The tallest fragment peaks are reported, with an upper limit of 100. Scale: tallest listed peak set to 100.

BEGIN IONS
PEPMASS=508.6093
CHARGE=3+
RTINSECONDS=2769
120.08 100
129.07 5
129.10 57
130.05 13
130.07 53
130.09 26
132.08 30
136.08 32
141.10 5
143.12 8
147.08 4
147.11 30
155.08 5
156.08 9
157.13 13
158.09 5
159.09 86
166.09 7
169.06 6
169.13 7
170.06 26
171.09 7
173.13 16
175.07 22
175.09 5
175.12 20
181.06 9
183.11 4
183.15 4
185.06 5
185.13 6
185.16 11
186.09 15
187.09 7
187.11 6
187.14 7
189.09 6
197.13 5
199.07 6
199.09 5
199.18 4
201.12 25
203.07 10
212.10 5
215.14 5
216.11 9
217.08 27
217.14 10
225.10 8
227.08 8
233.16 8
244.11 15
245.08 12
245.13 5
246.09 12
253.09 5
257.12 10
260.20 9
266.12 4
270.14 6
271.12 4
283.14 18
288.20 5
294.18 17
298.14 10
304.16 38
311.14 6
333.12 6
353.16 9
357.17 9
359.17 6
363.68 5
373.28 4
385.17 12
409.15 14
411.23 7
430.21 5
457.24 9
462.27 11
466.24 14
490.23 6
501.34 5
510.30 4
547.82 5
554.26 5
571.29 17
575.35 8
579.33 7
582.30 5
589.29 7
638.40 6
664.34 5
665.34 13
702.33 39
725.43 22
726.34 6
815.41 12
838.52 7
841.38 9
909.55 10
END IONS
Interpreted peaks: 129.10 y1-H2O, 130.09 y1-NH3, 147.11 y1, 159.09 immonium W, 187.14 y3²⁺, 216.11 a2, 244.11 b2, 260.20 y2, 373.28 y3, 501.34 y4, 510.30 y9-H2O²⁺, 547.82 y10²⁺, 638.40 y5, 725.43 y6, 838.52 y7, 909.55 y8
Proposed peptide: WGWGQAISHQLLK (prob. 99%)
Formula: C72H106N20O17 | Intensity explained: 23% | Bonds covered: 10 of 12 | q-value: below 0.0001 | Source protein: Meprin A subunit alpha (Mep1a, P28825) | Position in protein: 566-578 | Stretches of unproven order: W1-G2, G4-Q5

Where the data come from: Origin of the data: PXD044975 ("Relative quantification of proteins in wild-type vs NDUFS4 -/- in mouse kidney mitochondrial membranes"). Material from Mus musculus was analysed. Digestion: trypsin. Mass spectrometer: Q Exactive HF. Fragmentation method: HCD.